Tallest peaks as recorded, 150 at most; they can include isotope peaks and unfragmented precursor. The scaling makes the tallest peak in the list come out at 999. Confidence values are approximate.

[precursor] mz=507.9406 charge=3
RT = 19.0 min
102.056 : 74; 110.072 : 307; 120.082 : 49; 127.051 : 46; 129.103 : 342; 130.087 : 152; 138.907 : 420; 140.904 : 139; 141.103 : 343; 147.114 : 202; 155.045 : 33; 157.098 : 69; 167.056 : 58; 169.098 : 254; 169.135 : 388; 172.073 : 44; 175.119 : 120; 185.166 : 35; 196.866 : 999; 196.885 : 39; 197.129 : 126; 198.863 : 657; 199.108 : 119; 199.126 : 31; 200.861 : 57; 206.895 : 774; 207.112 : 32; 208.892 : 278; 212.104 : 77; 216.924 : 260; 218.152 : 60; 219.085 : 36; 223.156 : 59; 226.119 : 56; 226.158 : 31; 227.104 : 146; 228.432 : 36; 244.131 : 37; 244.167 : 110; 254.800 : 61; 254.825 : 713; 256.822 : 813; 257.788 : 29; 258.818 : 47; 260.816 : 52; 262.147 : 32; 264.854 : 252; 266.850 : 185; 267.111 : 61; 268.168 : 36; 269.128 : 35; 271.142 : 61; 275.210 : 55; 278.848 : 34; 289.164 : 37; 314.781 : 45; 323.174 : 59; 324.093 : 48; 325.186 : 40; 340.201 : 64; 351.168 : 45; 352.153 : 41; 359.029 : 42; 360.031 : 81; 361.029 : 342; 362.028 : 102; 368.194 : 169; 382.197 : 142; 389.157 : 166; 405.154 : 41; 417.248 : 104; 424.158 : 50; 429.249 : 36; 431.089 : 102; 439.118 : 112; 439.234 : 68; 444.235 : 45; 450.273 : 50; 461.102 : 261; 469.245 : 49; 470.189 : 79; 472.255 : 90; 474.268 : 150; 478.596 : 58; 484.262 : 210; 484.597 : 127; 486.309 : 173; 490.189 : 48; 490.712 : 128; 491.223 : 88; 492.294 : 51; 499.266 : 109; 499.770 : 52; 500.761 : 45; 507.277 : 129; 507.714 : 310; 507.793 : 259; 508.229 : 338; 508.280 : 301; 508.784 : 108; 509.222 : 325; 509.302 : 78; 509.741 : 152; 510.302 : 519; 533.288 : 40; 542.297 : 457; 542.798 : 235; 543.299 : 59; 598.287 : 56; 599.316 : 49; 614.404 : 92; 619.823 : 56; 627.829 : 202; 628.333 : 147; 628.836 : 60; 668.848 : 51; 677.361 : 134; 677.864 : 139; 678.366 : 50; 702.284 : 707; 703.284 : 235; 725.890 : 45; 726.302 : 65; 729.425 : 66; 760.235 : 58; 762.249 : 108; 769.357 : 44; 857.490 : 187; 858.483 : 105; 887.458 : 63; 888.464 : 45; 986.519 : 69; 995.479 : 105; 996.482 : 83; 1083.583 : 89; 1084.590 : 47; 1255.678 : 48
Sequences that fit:
1. APVGNPEGADKPNKK, 0.99
Modifications: none
Formula: C65H108N20O22
Mass error: +3.5 ppm
Intensity explained: 22%
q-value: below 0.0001
From protein: Fructose-bisphosphate aldolase (FBA1, Q9URB4)
Position in protein: 313-327
Order not fixed by the main ion series: G8-A9, P12-N13
Matched peaks: [(102.056, "imm E"), (129.103, "y1-H2O"), (130.087, "y1-NH3"), (141.103, "a2"), (147.114, "y1"), (169.098, "b2"), (268.168, "b3"), (275.210, "y2"), (325.186, "b4"), (429.249, "y8++"), (439.234, "b5"), (484.262, "y14+++"), (484.597, "y14+++ M+1"), (486.309, "y4"), (533.288, "y10-H2O++"), (542.297, "y10++"), (542.798, "y10++ M+1"), (543.299, "y10++ M+2"), (599.316, "y11++"), (614.404, "y5"), (627.829, "y12++"), (628.333, "y12++ M+1"), (628.836, "y12++ M+2"), (668.848, "y13-NH3++"), (677.361, "y13++"), (677.864, "y13++ M+1"), (678.366, "y13++ M+2"), (725.890, "y14++"), (729.425, "y6"), (857.490, "y8"), (986.519, "y9"), (1083.583, "y10"), (1084.590, "y10 M+1")]

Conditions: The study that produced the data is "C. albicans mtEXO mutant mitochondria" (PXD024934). Sample organism: Candida albicans. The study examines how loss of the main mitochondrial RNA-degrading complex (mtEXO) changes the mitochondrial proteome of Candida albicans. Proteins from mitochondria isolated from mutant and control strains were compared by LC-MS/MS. Sample conditions: material: isolated mitochondria; extract: FASP trypsin digest. Proteins were subjected to digestion with trypsin. Instrument: LTQ Orbitrap Elite, HCD.